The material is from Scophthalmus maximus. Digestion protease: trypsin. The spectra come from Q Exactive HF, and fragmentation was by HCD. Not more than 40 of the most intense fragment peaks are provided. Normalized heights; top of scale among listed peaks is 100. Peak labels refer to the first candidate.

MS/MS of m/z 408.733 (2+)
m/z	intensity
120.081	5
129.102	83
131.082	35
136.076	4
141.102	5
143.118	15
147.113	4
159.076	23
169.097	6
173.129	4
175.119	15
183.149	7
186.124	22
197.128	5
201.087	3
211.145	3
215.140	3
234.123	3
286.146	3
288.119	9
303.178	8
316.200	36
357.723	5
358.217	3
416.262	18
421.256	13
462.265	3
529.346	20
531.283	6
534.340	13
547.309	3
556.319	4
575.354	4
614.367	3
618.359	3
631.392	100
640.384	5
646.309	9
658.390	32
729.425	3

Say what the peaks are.
131.082 -> a2; 159.076 -> b2; 175.119 -> y1; 288.119 -> b3; 303.178 -> y2; 416.262 -> y3; 529.346 -> y4; 658.390 -> y5; 729.425 -> y6

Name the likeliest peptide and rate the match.
SAELLQR
Reliability: 0.98

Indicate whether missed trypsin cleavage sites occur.
None present.